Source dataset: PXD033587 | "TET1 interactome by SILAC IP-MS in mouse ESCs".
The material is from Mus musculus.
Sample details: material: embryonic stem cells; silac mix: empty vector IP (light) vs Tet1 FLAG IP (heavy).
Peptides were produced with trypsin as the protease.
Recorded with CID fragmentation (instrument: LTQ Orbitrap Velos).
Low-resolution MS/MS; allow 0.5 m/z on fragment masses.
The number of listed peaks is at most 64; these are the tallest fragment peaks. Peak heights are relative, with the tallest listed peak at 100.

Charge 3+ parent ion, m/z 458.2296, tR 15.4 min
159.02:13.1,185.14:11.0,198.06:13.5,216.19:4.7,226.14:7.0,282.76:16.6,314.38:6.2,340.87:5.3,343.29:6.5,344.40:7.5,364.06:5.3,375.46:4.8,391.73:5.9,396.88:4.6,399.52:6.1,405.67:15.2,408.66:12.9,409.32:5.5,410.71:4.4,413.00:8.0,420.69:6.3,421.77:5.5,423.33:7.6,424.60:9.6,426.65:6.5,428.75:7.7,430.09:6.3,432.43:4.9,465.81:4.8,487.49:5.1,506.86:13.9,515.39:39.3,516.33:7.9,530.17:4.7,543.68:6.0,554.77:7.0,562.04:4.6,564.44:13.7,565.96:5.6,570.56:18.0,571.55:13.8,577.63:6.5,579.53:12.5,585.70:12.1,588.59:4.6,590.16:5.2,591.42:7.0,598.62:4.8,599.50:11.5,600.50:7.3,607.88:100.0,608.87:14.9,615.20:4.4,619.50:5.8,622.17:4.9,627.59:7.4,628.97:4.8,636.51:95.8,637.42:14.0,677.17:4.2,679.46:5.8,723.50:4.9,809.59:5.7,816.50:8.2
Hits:
#1 TGGQVNHDLHER[+10.0083] | near certain, 99%
Modified residues: a heavy SILAC label on R12
Share of listed intensity explained: 55%
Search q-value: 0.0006
From protein: Midasin (Mdn1, A2ANY6)
Residues whose order the peaks leave open: L9-H10
Matched peaks: 607.88 y10^2; 636.51 y11^2; 515.39 y8^2; 570.56 y9-H2O^2; 282.76 y4^2; 405.67 b8^2 or y10^3; 564.44 y4; 198.06 b3-H2O; 159.02 b2; 408.66 y6^2; 579.53 y9^2; 185.14 y1; 816.50 y6; 314.38 y2; 679.46 y5; 465.81 y7^2; 216.19 b3